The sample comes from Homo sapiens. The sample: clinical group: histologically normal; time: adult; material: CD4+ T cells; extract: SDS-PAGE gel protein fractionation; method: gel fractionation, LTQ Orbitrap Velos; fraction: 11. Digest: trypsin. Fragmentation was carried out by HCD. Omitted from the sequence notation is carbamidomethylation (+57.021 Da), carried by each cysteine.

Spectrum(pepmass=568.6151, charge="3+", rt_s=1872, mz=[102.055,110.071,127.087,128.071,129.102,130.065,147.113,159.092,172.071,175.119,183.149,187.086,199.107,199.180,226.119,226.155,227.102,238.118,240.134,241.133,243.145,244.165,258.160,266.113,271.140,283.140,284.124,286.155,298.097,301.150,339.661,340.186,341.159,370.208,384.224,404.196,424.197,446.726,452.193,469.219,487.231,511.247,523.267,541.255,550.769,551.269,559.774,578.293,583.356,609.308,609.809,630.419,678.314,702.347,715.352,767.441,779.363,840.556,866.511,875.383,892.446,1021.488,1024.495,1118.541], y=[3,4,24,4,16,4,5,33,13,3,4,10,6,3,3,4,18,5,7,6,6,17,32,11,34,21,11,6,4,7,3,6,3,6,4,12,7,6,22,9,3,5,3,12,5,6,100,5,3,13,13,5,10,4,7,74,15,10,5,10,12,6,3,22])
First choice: [+43.0058]-EKWVPEITHHCPK
Confidence: confident
Not ruled out: nothing close
PTMs: carbamylation on the N-terminus
Elemental formula: C76H114N22O21S
Mass error: -0.9 ppm
Backbone bonds with an ion: 11 of 12
Source protein: Cell division control protein 42 homolog (CDC42, P60953)
Observed mass: 1702.823 Da
Stretches of unproven order: E1-K2
Labelled peaks: 147.113 y1; 244.165 y2; 404.196 y3; 541.255 y4; 678.314 y5; 339.661 y5^2+; 779.363 y6; 892.446 y7; 446.726 y7^2+; 1021.488 y8; 511.247 y8^2+; 1118.541 y9; 559.774 y9^2+; 609.308 y10^2+; 702.347 y11^2+; 301.150 b2; 487.231 b3; 129.102 y1-H2O; 226.155 y2-H2O; 550.769 y9-H2O^2+; 283.140 b2-H2O; 284.124 b2-NH3; 469.219 b3-H2O; 199.107 internal-PE-CO; 227.102 internal-PE; 258.160 internal-WV-CO; 286.155 internal-WV; 298.097 internal-HC; 340.186 internal-PEI; 578.293 internal-PEITH; 715.352 internal-PEITHH; 102.055 immonium E; 110.071 immonium H; 159.092 immonium W; 551.269 y9-H2O^2+ isotope; 609.809 y10^2+ isotope